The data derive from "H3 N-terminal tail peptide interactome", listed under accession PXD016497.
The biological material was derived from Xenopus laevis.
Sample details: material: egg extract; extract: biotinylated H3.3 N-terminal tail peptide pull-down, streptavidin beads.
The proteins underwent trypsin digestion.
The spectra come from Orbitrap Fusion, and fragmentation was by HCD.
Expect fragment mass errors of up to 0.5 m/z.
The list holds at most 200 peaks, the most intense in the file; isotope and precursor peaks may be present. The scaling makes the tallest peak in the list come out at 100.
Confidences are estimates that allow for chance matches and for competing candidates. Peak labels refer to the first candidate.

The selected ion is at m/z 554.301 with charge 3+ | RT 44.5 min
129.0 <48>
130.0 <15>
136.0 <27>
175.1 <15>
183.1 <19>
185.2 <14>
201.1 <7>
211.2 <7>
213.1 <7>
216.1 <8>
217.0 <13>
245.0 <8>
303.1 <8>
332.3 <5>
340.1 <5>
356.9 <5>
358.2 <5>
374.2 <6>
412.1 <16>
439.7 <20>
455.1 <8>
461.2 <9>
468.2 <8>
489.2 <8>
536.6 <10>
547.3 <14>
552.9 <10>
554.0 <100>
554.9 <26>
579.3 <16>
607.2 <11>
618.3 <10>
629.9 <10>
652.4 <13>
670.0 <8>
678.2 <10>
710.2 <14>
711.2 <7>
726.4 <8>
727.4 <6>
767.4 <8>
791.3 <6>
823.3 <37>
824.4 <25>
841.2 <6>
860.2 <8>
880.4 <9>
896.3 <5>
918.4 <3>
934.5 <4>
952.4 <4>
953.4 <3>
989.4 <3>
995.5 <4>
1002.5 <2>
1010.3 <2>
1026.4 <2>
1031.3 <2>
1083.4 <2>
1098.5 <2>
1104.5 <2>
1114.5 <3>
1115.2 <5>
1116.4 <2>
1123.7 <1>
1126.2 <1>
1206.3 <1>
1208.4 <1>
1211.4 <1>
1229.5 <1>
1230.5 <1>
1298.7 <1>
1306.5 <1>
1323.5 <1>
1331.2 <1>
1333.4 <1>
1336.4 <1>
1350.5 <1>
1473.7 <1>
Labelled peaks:
y_1: 175.1
y_2: 303.1
y_4: 579.3
y_5: 726.4
y_6: 823.3
y_6++: 412.1
y_8: 1114.5
y_10: 1298.7
y_12++: 767.4
b_5: 547.3
b_6: 710.2
b_8++: 468.2
b_10: 1229.5
b_8-NH3: 918.4
imm Y: 136.0
b_6 isotope: 711.2
y_6 isotope: 824.4
Interpretation: KYAALYQPFFEKR, 99%
Mods: none
Calculated monoisotopic mass: 1659.8773 Da
Intensity explained: 29%
Residues whose order the peaks leave open: Y2-A3, A4-L5